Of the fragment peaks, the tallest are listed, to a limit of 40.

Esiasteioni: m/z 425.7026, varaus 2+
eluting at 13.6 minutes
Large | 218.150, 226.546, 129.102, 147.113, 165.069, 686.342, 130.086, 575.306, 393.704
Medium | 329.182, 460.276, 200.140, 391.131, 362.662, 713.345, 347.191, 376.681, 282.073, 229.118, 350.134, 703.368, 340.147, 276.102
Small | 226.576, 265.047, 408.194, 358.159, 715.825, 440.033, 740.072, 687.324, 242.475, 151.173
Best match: M(ox)QDEIAK
Estimated confidence: probable
Other candidates: M(ox)QDIEAK [outside chance]
Modified residues: oxidation on M1
Calculated monoisotopic mass: 849.3902 Da
Bond coverage: 5 of 6
Protein: Periplasmic chaperone for outer membrane proteins Skp (SAMN02745226_00799, A0A1M7SDX5)
Taxon: Fervidobacterium gondwanense
Precursor neutral mass: 849.391 Da
Cleavage: one end was not made by the enzyme
Interpreted peaks for the leading candidate: y1 = 147.113, y2 = 218.150, y4 = 460.276, y5 = 575.306, y6 = 703.368, b2 = 276.102, b3 = 391.131, y1-H2O = 129.102, y1-NH3 = 130.086, y2-H2O = 200.140, y6-NH3 = 686.342, precursor-CH4SO++ = 393.704, DEI internal = 358.159

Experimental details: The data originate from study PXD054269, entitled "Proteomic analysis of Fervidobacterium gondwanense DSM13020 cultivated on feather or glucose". The biological source of the sample is Fervidobacterium gondwanense DSM 13020. Proteins extracted by bead-beating, short SDS-PAGE migration, single band excised, cysteine alkylation, trypsin digestion; peptides analysed on Orbitrap Exploris 480 in data-dependent mode; spectral counting quantification. The sample: strain: DSM 13020; genome: CP126501. Proteolytic enzyme: trypsin. Measured on Orbitrap Exploris 480.